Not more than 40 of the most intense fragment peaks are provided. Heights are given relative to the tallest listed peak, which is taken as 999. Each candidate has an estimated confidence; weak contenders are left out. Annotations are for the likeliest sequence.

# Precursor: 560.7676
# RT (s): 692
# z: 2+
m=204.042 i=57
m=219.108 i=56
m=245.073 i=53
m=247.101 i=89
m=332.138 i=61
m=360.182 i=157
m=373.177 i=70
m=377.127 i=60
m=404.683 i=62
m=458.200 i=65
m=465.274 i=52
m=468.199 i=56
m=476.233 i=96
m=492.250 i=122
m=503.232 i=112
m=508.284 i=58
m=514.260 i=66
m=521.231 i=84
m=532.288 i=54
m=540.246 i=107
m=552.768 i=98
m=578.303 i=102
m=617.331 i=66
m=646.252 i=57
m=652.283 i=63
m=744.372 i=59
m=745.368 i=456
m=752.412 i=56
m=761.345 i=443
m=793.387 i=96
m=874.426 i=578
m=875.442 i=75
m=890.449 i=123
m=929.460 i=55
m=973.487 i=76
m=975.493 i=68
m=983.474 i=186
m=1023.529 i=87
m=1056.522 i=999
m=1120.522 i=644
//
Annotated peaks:
377.127: y4
761.345: y7
874.426: y8
973.487: b9
245.073: y2-18
ID: M[Oxidation]VLERVGGDE, probability 0.70; alternatively none of these, probability 0.30
Measured neutral mass: 1119.521 Da

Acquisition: Organism(s): Sus scrofa domesticus. Sample conditions: material: wound fluid from dressing; time: 24 hours post infection (day 1); extract: endogenous peptides (30 kDa filtrate). Proteolytic enzyme: trypsin. The peptides were measured on timsTOF HT.